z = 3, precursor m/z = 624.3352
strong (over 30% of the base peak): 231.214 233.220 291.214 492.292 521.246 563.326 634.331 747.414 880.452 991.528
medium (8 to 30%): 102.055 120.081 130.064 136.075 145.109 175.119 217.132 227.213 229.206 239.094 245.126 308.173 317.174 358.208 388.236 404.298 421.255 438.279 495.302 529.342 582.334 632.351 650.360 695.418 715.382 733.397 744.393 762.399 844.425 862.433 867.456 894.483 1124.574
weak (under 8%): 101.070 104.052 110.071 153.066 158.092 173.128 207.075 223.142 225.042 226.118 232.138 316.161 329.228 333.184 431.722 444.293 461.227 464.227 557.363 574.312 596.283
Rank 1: [iTRAQ4plex]-YLAASTEPFLLGMTGR
Match confidence: 0.99
Modifications: an iTRAQ 4-plex tag on the N-terminus
Share of listed intensity explained: 61%
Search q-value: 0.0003
Observed mass: 1869.984 Da
Explained peaks: 102.055 = imm. E, 104.052 = imm. M, 120.081 = imm. F, 136.075 = imm. Y, 145.109 = tag ion, 158.092 = y1-NH3, 175.119 = y1, 217.132 = int(PF-CO), 232.138 = y2, 245.126 = int(PF), 308.173 = b1, 316.161 = y3-NH3, 333.184 = y3, 421.255 = b2, 464.227 = y4, 492.292 = b3, 521.246 = y5, 563.326 = b4, 632.351 = b5-H2O, 634.331 = y6, 650.360 = b5, 733.397 = b6-H2O, 747.414 = y7, 862.433 = b7-H2O, 880.452 = b7, 894.483 = y8, 991.528 = y9, 1124.574 = b9

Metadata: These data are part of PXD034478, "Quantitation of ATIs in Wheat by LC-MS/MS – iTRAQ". The study covers Triticum aestivum and Triticum turgidum subsp. durum. Conditions of this sample: material: wholemeal flour (grain); extract: total extractable protein (50% 1-propanol, Tris-HCl, DTT), tryptic peptides; itraq mix: control cultivar (114, 116) and ATI-silenced line (115, 117). The digest was prepared with trypsin. MS instrument: Q Exactive HF.